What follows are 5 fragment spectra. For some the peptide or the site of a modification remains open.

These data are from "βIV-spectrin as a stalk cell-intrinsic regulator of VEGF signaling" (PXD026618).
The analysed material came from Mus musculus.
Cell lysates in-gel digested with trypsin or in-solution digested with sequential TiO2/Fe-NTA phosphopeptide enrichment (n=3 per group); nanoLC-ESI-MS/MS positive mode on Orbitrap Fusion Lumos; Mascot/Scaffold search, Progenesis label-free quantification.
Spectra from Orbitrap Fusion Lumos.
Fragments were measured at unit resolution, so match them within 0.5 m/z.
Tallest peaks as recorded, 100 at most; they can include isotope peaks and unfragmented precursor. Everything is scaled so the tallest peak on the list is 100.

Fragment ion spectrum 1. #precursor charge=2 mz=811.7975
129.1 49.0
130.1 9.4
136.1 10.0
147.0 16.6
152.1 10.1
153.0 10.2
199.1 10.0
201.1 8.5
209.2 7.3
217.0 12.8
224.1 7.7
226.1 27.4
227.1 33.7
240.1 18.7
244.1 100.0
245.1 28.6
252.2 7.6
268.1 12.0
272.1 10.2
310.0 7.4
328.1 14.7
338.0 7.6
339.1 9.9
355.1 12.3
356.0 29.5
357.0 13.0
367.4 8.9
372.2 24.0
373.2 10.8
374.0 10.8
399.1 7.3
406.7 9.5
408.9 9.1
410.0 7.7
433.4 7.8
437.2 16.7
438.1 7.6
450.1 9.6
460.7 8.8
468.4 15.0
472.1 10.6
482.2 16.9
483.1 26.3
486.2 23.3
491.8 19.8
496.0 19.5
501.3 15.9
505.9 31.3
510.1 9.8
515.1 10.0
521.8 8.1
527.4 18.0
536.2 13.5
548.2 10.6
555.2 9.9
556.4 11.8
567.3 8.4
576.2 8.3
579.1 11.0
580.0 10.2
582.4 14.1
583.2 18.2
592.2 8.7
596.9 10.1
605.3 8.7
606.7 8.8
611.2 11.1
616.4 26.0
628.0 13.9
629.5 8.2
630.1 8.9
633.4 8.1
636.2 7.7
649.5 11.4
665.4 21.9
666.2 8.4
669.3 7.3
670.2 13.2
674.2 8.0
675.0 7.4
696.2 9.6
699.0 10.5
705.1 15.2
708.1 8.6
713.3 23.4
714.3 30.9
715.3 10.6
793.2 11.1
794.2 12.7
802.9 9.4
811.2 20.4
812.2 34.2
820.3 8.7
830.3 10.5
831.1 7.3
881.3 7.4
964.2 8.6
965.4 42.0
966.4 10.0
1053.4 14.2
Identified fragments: y1 +K (147.0) | y2 +P (244.1) | y3 +K (372.2) | y4 +E (501.3) | y5 +D (616.4) | y6 +V (715.3) | y7 +D (830.3) | b6 (793.2) | y1-H2O (129.1) | y2-H2O (226.1) | b3-H2O (356.0) | a2 (217.0) | b2-H2O or y2-NH3 (227.1) | parent-H2O 2+ (802.9)
Call: EDEAS(+79.97)T(+79.97)DVDEKPK [99%]
PTMs: phosphorylation on S5 and phosphorylation on T6 | Theoretical neutral mass: 1621.5798 Da | Precursor error: +0.4 ppm | Intensity explained: 26% | Source protein: Monocarboxylate transporter 1 (Slc16a1, P53986) | Measured neutral mass: 1621.580 Da

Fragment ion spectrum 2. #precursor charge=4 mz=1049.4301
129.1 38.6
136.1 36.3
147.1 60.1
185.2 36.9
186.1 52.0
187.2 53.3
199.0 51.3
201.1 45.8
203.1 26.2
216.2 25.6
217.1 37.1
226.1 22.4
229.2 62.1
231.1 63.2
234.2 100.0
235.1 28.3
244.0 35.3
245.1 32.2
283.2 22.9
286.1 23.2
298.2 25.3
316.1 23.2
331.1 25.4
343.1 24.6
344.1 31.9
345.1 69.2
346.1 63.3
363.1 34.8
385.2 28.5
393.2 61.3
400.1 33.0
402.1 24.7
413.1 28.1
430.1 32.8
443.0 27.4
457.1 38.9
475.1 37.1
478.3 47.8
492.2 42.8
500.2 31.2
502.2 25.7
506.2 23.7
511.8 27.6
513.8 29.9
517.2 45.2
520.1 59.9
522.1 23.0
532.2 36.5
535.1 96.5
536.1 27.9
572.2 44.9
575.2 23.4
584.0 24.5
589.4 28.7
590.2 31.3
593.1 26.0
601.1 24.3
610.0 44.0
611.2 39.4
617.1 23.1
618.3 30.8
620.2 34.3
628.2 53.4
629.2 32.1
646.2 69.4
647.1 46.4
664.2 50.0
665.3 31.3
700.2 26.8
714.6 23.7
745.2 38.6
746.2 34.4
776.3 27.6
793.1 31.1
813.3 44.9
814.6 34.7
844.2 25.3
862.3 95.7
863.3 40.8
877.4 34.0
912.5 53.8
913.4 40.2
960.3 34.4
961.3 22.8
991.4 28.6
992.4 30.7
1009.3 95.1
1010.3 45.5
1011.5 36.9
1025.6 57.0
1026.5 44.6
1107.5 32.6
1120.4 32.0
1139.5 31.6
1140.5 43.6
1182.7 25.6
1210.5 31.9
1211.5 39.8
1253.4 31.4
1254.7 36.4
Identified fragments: none made
Call: none found
Measured neutral mass: 4193.691 Da

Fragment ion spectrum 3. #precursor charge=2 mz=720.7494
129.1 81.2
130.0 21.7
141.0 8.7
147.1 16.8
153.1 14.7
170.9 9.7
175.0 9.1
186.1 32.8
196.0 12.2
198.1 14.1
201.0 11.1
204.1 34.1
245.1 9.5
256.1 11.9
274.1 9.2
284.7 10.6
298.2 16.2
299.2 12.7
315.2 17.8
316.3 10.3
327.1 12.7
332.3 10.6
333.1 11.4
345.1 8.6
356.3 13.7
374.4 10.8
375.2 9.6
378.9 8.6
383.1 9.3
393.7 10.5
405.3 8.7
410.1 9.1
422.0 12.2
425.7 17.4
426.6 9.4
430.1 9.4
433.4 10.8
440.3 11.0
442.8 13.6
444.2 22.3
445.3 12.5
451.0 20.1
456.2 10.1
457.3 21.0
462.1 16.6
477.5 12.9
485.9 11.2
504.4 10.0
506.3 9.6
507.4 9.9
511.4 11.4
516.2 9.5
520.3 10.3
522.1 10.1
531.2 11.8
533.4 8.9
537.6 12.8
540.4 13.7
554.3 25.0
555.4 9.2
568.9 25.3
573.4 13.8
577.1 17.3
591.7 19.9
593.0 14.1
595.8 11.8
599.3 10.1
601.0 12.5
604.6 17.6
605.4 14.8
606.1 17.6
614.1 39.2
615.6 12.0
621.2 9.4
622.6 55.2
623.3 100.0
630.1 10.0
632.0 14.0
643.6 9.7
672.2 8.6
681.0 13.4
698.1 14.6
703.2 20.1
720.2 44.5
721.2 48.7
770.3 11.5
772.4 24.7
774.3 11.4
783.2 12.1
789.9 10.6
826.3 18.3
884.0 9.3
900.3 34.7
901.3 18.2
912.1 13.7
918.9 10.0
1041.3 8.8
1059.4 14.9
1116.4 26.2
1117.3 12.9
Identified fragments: none made
Call: none found
Measured neutral mass: 1439.484 Da

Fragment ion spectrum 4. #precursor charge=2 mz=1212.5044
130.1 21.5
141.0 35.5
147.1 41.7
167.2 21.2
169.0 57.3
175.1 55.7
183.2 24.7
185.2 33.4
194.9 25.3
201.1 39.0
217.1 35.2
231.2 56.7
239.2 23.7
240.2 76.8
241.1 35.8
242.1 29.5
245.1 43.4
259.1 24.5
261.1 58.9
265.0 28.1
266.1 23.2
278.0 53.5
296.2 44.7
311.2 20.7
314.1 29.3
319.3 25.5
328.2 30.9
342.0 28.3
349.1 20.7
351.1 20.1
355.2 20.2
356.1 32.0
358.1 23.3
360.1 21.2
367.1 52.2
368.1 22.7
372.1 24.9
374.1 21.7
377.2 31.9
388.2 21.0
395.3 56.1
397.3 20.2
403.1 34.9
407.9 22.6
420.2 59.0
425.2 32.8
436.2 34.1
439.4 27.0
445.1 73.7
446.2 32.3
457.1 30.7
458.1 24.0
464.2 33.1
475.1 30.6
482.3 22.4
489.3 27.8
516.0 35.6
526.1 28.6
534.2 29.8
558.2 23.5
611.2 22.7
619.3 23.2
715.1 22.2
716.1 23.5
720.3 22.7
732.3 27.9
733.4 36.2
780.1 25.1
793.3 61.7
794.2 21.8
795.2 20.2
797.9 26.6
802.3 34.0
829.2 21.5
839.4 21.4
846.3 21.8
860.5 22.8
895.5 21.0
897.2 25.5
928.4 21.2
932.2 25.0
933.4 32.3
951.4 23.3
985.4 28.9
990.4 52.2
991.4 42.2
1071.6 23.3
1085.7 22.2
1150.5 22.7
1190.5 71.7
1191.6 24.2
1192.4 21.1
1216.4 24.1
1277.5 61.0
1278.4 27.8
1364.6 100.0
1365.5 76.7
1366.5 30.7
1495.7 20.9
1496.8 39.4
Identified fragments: y1 +R (175.1) | y3 +LD (403.1) | y5 +SE (619.3) | y6 +L (732.3) | y7 +N (846.3) | y8 +S (933.4) | y9 +G (990.4) | y11 +SL (1190.5) | y12 +S (1277.5) | y13 +S (1364.6) | y14 +M (1495.7) | y15 2+ +V (797.9) | b2-H3PO4 (141.0) | b4-H3PO4 (367.1) | b5-H3PO4 (534.2) | b11-H2O (1216.4) | y9 13C (991.4) | y11 13C (1191.6) | y12 13C (1278.4) | y13 13C (1365.5)
Call: S(+79.97)AEPS(+79.97)PTVMSSSLGSNLSELDR [90%]; S(+79.97)AEPSPT(+79.97)VMSSSLGSNLSELDR [5%]
PTMs: phosphorylation on S1 and phosphorylation on S5 | Theoretical neutral mass: 2422.9965 Da | Precursor error: -0.9 ppm | Intensity explained: 25% | Source protein: Paxillin (Pxn, Q8VI36) | Measured neutral mass: 2422.994 Da

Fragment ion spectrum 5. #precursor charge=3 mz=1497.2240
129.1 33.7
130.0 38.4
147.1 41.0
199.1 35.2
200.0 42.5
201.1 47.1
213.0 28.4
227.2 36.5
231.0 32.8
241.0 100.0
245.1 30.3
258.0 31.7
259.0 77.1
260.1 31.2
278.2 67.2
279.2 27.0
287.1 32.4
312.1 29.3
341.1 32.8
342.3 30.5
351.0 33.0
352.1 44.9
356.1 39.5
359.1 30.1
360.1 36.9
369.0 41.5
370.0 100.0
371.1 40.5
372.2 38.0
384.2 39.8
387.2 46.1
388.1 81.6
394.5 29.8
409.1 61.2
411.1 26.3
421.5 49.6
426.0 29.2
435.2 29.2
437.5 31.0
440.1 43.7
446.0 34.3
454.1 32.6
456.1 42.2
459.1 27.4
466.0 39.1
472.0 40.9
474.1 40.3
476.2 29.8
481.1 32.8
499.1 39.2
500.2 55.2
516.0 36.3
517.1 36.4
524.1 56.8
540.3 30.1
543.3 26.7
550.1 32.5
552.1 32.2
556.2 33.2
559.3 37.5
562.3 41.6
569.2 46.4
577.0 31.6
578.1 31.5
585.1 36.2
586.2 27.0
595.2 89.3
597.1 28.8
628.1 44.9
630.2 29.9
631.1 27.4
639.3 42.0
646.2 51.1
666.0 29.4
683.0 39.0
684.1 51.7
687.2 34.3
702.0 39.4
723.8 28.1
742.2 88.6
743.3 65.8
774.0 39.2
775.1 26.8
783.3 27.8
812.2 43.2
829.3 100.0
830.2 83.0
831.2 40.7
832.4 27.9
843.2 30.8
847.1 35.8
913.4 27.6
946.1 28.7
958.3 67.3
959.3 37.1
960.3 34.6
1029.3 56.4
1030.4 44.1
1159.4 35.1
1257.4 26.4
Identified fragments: none made
Call: no confident match
Measured neutral mass: 4488.650 Da